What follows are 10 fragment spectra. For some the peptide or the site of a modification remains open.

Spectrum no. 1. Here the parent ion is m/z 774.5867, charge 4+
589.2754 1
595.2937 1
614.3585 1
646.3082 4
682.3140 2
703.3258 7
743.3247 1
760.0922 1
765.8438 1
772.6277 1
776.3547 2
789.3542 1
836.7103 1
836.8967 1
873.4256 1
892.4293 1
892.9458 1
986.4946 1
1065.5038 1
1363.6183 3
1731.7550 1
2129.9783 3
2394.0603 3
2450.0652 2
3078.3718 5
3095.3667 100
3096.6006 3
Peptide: RGGGGSGC(+57.02)YNC(+57.02)GELGHISKDC(+57.02)GIGGGGGGGER, tentative, 60%
Ions assigned:
589.2754 1 y7
595.2937 1 y19^3
614.3585 1 unassigned
646.3082 4 unassigned
682.3140 2 y15^2
703.3258 7 y9
743.3247 1 unassigned
760.0922 1 unassigned
765.8438 1 unassigned
772.6277 1 unassigned
776.3547 2 unassigned
789.3542 1 unassigned
836.7103 1 unassigned
836.8967 1 unassigned
873.4256 1 y11
892.4293 1 y19^2
892.9458 1 unassigned
986.4946 1 unassigned
1065.5038 1 unassigned
1363.6183 3 y15
1731.7550 1 unassigned
2129.9783 3 y22
2394.0603 3 unassigned
2450.0652 2 b24
3078.3718 5 unassigned
3095.3667 100 precursor
3096.6006 3 unassigned

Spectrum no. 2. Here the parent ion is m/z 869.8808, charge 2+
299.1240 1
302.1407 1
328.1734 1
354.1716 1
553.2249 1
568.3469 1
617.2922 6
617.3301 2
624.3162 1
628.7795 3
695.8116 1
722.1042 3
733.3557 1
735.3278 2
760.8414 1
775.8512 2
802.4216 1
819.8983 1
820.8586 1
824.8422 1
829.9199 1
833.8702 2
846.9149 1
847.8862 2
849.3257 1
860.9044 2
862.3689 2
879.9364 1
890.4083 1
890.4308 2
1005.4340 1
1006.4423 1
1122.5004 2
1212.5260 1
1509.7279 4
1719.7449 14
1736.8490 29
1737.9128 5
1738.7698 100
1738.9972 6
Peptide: TSFFNHDC(+57.02)LPNAC(+57.02)R, tentative, 60%
Ions assigned:
299.1240 1 unassigned
302.1407 1 unassigned
328.1734 1 unassigned
354.1716 1 unassigned
553.2249 1 b9-NH3^2
568.3469 1 unassigned
617.2922 6 y5
617.3301 2 unassigned
624.3162 1 unassigned
628.7795 3 unassigned
695.8116 1 unassigned
722.1042 3 unassigned
733.3557 1 unassigned
735.3278 2 unassigned
760.8414 1 unassigned
775.8512 2 unassigned
802.4216 1 unassigned
819.8983 1 unassigned
820.8586 1 unassigned
824.8422 1 unassigned
829.9199 1 unassigned
833.8702 2 unassigned
846.9149 1 unassigned
847.8862 2 unassigned
849.3257 1 unassigned
860.9044 2 unassigned
862.3689 2 unassigned
879.9364 1 unassigned
890.4083 1 y7
890.4308 2 unassigned
1005.4340 1 y8
1006.4423 1 y8+i
1122.5004 2 unassigned
1212.5260 1 unassigned
1509.7279 4 unassigned
1719.7449 14 unassigned
1736.8490 29 unassigned
1737.9128 5 unassigned
1738.7698 100 unassigned
1738.9972 6 unassigned

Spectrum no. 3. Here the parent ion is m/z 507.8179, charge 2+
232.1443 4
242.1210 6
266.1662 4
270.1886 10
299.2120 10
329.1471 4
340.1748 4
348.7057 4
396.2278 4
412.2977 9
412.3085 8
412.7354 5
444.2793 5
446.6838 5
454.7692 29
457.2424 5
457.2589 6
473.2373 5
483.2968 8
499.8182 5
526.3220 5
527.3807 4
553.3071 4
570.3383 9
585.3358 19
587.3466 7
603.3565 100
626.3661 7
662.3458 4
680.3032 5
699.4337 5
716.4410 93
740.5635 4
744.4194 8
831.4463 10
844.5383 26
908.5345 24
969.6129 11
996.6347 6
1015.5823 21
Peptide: GLKLISVER, fairly confident, 90%
Chemical formula: C45H83N13O13
Theoretical neutral mass: 1013.6233 Da
Backbone bonds with an ion: 3 of 8
Organism: Arabidopsis thaliana
Ions assigned:
232.1443 4 unassigned
242.1210 6 unassigned
266.1662 4 unassigned
270.1886 10 unassigned
299.2120 10 b3
329.1471 4 unassigned
340.1748 4 unassigned
348.7057 4 unassigned
396.2278 4 unassigned
412.2977 9 b4
412.3085 8 unassigned
412.7354 5 unassigned
444.2793 5 unassigned
446.6838 5 unassigned
454.7692 29 unassigned
457.2424 5 unassigned
457.2589 6 unassigned
473.2373 5 unassigned
483.2968 8 unassigned
499.8182 5 unassigned
526.3220 5 unassigned
527.3807 4 unassigned
553.3071 4 unassigned
570.3383 9 unassigned
585.3358 19 unassigned
587.3466 7 unassigned
603.3565 100 y5
626.3661 7 unassigned
662.3458 4 unassigned
680.3032 5 unassigned
699.4337 5 unassigned
716.4410 93 y6
740.5635 4 unassigned
744.4194 8 unassigned
831.4463 10 unassigned
844.5383 26 y7
908.5345 24 unassigned
969.6129 11 unassigned
996.6347 6 unassigned
1015.5823 21 unassigned

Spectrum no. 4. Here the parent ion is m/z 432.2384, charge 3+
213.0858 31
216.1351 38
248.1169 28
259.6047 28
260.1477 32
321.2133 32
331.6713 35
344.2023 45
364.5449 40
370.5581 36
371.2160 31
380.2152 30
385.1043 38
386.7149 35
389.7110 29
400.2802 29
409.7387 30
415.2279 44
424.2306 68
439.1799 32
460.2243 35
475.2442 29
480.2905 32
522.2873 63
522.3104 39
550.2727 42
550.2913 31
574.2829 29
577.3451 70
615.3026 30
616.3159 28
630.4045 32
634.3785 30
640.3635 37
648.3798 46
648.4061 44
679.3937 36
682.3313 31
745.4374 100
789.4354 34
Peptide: GAGHQVPTFKPR, tentative, 60%
Ions assigned:
213.0858 31 unassigned
216.1351 38 unassigned
248.1169 28 unassigned
259.6047 28 unassigned
260.1477 32 unassigned
321.2133 32 unassigned
331.6713 35 unassigned
344.2023 45 unassigned
364.5449 40 unassigned
370.5581 36 unassigned
371.2160 31 unassigned
380.2152 30 unassigned
385.1043 38 unassigned
386.7149 35 unassigned
389.7110 29 unassigned
400.2802 29 unassigned
409.7387 30 unassigned
415.2279 44 unassigned
424.2306 68 unassigned
439.1799 32 unassigned
460.2243 35 unassigned
475.2442 29 unassigned
480.2905 32 unassigned
522.2873 63 unassigned
522.3104 39 unassigned
550.2727 42 b6
550.2913 31 unassigned
574.2829 29 unassigned
577.3451 70 unassigned
615.3026 30 unassigned
616.3159 28 unassigned
630.4045 32 unassigned
634.3785 30 unassigned
640.3635 37 unassigned
648.3798 46 y5
648.4061 44 unassigned
679.3937 36 unassigned
682.3313 31 unassigned
745.4374 100 y6
789.4354 34 unassigned

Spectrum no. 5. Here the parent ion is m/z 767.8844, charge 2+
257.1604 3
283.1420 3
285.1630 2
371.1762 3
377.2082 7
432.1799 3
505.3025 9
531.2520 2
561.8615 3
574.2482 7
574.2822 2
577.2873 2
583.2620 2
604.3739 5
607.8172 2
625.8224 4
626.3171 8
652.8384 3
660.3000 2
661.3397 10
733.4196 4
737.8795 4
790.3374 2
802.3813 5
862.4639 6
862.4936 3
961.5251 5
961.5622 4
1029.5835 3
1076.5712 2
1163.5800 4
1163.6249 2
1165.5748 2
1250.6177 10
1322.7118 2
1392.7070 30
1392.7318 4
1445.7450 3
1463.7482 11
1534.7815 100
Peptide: AAAASSDVEEVKTEK, confident, 99%
Chemical formula: C63H107N17O27
Theoretical neutral mass: 1533.7522 Da
Backbone bonds with an ion: 12 of 14
Ions assigned:
257.1604 3 unassigned
283.1420 3 unassigned
285.1630 2 b4
371.1762 3 unassigned
377.2082 7 y3
432.1799 3 unassigned
505.3025 9 y4
531.2520 2 unassigned
561.8615 3 unassigned
574.2482 7 b7
574.2822 2 unassigned
577.2873 2 unassigned
583.2620 2 unassigned
604.3739 5 y5
607.8172 2 unassigned
625.8224 4 y11^2
626.3171 8 unassigned
652.8384 3 unassigned
660.3000 2 unassigned
661.3397 10 y12^2
733.4196 4 y6
737.8795 4 unassigned
790.3374 2 unassigned
802.3813 5 b9
862.4639 6 y7
862.4936 3 unassigned
961.5251 5 y8
961.5622 4 unassigned
1029.5835 3 unassigned
1076.5712 2 y9
1163.5800 4 y10
1163.6249 2 unassigned
1165.5748 2 unassigned
1250.6177 10 y11
1322.7118 2 unassigned
1392.7070 30 y13
1392.7318 4 unassigned
1445.7450 3 y14-H2O
1463.7482 11 y14
1534.7815 100 precursor

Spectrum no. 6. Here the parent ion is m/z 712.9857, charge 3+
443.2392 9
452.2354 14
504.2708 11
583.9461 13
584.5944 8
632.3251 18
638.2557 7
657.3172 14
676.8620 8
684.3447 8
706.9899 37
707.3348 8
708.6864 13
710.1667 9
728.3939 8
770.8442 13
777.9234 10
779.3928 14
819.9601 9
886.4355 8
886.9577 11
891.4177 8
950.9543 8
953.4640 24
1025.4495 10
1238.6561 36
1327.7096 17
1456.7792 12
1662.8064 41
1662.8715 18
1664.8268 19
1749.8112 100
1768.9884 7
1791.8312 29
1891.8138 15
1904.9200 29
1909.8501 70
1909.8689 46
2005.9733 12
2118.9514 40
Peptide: QVC(+57.02)PLDNSEWEFQKYGH, fairly confident, 90%
Chemical formula: C95H133N25O30S
Theoretical neutral mass: 2135.9371 Da
Backbone bonds with an ion: 4 of 16
Ions assigned:
443.2392 9 unassigned
452.2354 14 unassigned
504.2708 11 unassigned
583.9461 13 unassigned
584.5944 8 unassigned
632.3251 18 y5
638.2557 7 unassigned
657.3172 14 unassigned
676.8620 8 unassigned
684.3447 8 unassigned
706.9899 37 precursor-H2O^3
707.3348 8 unassigned
708.6864 13 unassigned
710.1667 9 unassigned
728.3939 8 unassigned
770.8442 13 unassigned
777.9234 10 unassigned
779.3928 14 y6
819.9601 9 unassigned
886.4355 8 unassigned
886.9577 11 unassigned
891.4177 8 unassigned
950.9543 8 unassigned
953.4640 24 unassigned
1025.4495 10 b9-H2O
1238.6561 36 unassigned
1327.7096 17 unassigned
1456.7792 12 unassigned
1662.8064 41 unassigned
1662.8715 18 unassigned
1664.8268 19 unassigned
1749.8112 100 y14
1768.9884 7 unassigned
1791.8312 29 unassigned
1891.8138 15 y15-H2O
1904.9200 29 unassigned
1909.8501 70 y15
1909.8689 46 unassigned
2005.9733 12 unassigned
2118.9514 40 unassigned

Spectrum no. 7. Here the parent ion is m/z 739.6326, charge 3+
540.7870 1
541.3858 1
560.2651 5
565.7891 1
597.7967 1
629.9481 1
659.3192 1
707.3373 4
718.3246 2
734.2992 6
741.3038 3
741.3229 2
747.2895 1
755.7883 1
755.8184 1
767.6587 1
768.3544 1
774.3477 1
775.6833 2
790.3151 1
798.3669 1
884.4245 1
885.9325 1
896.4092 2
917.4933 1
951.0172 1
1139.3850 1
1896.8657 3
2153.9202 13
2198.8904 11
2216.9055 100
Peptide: C(+57.02)C(+57.02)EDGMRDNPM(+15.99)KFPC(+57.02)QR, doubtful, 35%; or C(+57.02)C(+57.02)EDGM(+15.99)RDNPMKFPC(+57.02)QR, doubtful, 25%
The peaks do not settle the modification site.
Ions assigned, assuming the first:
540.7870 1 unassigned
541.3858 1 unassigned
560.2651 5 y4
565.7891 1 unassigned
597.7967 1 unassigned
629.9481 1 unassigned
659.3192 1 unassigned
707.3373 4 y5
718.3246 2 unassigned
734.2992 6 unassigned
741.3038 3 unassigned
741.3229 2 unassigned
747.2895 1 unassigned
755.7883 1 b12^2
755.8184 1 unassigned
767.6587 1 unassigned
768.3544 1 unassigned
774.3477 1 unassigned
775.6833 2 unassigned
790.3151 1 unassigned
798.3669 1 y12^2
884.4245 1 unassigned
885.9325 1 unassigned
896.4092 2 unassigned
917.4933 1 unassigned
951.0172 1 unassigned
1139.3850 1 unassigned
1896.8657 3 unassigned
2153.9202 13 unassigned
2198.8904 11 unassigned
2216.9055 100 unassigned

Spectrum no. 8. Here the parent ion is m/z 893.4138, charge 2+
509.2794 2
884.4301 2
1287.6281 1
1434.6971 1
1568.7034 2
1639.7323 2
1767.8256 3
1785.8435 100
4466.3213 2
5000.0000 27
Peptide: YSTFPHRSEGDYGAAK, fairly confident, 90%
Chemical formula: C79H112N22O26
Theoretical neutral mass: 1784.8118 Da
Backbone bonds with an ion: 5 of 15
Ions assigned:
509.2794 2 y5
884.4301 2 unassigned
1287.6281 1 y12
1434.6971 1 y13
1568.7034 2 b14
1639.7323 2 b15
1767.8256 3 unassigned
1785.8435 100 precursor
4466.3213 2 unassigned
5000.0000 27 unassigned

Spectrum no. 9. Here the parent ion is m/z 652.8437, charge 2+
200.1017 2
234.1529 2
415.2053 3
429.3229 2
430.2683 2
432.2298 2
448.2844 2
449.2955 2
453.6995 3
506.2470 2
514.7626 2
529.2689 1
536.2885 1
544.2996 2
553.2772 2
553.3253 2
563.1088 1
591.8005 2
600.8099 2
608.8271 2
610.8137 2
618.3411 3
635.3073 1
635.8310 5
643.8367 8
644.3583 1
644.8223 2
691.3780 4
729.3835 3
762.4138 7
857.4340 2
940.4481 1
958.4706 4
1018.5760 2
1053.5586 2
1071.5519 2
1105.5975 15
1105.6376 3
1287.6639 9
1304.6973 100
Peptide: AQSQKANETISK, fairly confident, 90%
Chemical formula: C53H93N17O21
Theoretical neutral mass: 1303.6732 Da
Backbone bonds with an ion: 8 of 11
Organism: Arabidopsis thaliana
Ions assigned:
200.1017 2 b2
234.1529 2 unassigned
415.2053 3 b4
429.3229 2 unassigned
430.2683 2 y4-H2O
432.2298 2 unassigned
448.2844 2 y4
449.2955 2 unassigned
453.6995 3 unassigned
506.2470 2 unassigned
514.7626 2 unassigned
529.2689 1 unassigned
536.2885 1 b10^2
544.2996 2 y10-H2O^2
553.2772 2 unassigned
553.3253 2 unassigned
563.1088 1 unassigned
591.8005 2 unassigned
600.8099 2 unassigned
608.8271 2 y11-NH3^2
610.8137 2 unassigned
618.3411 3 unassigned
635.3073 1 unassigned
635.8310 5 unassigned
643.8367 8 precursor-H2O^2
644.3583 1 unassigned
644.8223 2 unassigned
691.3780 4 y6
729.3835 3 unassigned
762.4138 7 y7
857.4340 2 b8
940.4481 1 b9-H2O
958.4706 4 b9
1018.5760 2 y9
1053.5586 2 b10-H2O
1071.5519 2 b10
1105.5975 15 y10
1105.6376 3 unassigned
1287.6639 9 unassigned
1304.6973 100 precursor

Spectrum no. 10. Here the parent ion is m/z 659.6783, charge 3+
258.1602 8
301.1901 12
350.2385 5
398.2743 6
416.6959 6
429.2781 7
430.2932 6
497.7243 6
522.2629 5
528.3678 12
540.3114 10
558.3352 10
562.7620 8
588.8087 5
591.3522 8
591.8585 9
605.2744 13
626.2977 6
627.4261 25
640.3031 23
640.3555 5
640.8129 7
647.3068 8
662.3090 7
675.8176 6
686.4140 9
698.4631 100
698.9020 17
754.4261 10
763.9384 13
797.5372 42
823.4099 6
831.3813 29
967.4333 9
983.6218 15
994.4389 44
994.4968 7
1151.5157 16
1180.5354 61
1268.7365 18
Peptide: MGSGKGSPEYWVAVVKPGK, fairly confident, 90%
Chemical formula: C90H141N23O25S
Theoretical neutral mass: 1976.0190 Da
Backbone bonds with an ion: 8 of 18
Organism: Arabidopsis thaliana
Ions assigned:
258.1602 8 unassigned
301.1901 12 y3
350.2385 5 unassigned
398.2743 6 unassigned
416.6959 6 unassigned
429.2781 7 y4
430.2932 6 unassigned
497.7243 6 b10^2
522.2629 5 unassigned
528.3678 12 unassigned
540.3114 10 unassigned
558.3352 10 unassigned
562.7620 8 unassigned
588.8087 5 unassigned
591.3522 8 unassigned
591.8585 9 unassigned
605.2744 13 b7
626.2977 6 unassigned
627.4261 25 y6
640.3031 23 b12^2
640.3555 5 unassigned
640.8129 7 unassigned
647.3068 8 unassigned
662.3090 7 unassigned
675.8176 6 b13^2
686.4140 9 unassigned
698.4631 100 y7
698.9020 17 unassigned
754.4261 10 unassigned
763.9384 13 unassigned
797.5372 42 y8
823.4099 6 unassigned
831.3813 29 b9
967.4333 9 unassigned
983.6218 15 y9
994.4389 44 b10
994.4968 7 unassigned
1151.5157 16 unassigned
1180.5354 61 b11
1268.7365 18 unassigned

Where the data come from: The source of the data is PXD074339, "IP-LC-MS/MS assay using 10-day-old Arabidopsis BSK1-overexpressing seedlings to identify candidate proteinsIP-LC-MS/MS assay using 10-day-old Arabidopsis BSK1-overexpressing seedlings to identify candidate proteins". Origin (species): Arabidopsis thaliana. Conditions of this sample: material: seedlings; time: 10 days; extract: anti-GFP immunoprecipitation. The peptides result from digestion with trypsin. MS instrument: timsTOF Pro | fragmentation: CID.